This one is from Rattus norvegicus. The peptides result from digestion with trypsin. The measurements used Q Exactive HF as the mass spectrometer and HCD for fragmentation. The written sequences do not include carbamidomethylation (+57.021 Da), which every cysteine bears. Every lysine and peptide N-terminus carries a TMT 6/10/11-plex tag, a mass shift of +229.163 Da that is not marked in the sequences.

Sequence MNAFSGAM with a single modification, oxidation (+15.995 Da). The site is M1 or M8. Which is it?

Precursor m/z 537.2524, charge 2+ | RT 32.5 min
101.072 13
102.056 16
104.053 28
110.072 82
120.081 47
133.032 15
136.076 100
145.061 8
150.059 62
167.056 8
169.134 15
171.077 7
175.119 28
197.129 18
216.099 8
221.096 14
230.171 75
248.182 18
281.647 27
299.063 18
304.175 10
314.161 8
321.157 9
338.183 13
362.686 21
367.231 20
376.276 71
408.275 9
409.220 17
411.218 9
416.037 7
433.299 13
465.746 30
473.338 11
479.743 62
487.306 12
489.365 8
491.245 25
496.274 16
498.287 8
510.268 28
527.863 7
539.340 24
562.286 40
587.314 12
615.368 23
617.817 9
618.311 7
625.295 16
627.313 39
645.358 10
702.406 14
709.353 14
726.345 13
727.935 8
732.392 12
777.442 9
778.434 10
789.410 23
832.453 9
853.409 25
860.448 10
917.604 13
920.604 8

Compatible with y1 at 150.059, b3 at 562.286 and b6 at 853.409: M1. Not compatible: M8. M(ox)NAFSGAM, with M1 as the site.

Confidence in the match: near certain, 99%
Interpreted peaks: intact tag 230.171, y1 150.059, imm F 120.081, b3 562.286, imm M 104.053, b6 853.409, b2 491.245, b6-CH4SO 789.410, y2 221.096, b4 709.353, b5-CH4SO 732.392, b4-CH4SO 645.358, b7-CH4SO 860.448, b3-CH4SO 498.287